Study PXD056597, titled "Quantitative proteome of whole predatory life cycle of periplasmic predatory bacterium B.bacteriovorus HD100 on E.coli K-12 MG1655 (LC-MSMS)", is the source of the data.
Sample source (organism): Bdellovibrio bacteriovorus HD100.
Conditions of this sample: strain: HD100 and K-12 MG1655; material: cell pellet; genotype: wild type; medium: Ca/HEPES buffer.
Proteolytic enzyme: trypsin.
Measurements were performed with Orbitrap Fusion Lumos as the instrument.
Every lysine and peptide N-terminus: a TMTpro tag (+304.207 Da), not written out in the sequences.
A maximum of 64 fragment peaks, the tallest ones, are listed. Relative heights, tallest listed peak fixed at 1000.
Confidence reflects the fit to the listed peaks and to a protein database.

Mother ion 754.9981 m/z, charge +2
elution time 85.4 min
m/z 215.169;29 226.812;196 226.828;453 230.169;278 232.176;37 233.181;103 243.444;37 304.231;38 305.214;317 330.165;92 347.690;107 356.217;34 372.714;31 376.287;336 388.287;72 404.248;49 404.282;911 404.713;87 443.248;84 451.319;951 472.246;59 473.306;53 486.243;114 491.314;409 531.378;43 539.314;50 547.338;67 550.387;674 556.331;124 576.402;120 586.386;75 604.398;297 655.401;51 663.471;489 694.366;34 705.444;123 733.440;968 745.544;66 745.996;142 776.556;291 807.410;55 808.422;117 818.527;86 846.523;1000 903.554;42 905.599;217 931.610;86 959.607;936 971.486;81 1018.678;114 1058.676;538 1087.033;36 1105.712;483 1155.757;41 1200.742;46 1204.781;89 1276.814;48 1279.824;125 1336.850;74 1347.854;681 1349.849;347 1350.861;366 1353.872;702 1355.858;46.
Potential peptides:
- VSLELLVK	uncertain, 50%
- VSLELIVK	uncertain, 50%
Observed mass: 1507.982 Da
Matched peaks (first sequence): 846.523 b5, 733.440 b4, 451.319 y1, 959.607 b6, 404.282 b1, 550.387 y2, 1058.676 b7, 663.471 y3, 1105.712 y7, 491.314 b2, 376.287 a1, 305.214 cleaved tag, 604.398 b3, 776.556 y4, 905.599 y5, 745.996 parent-H2O²⁺, 705.444 a4, 576.402 a3, 1018.678 y6, 330.165 SLE internal, 931.610 a6, 818.527 a5, 443.248 SLEL internal, 586.386 b3-H2O, 473.306 b2-H2O, 356.217 LEL internal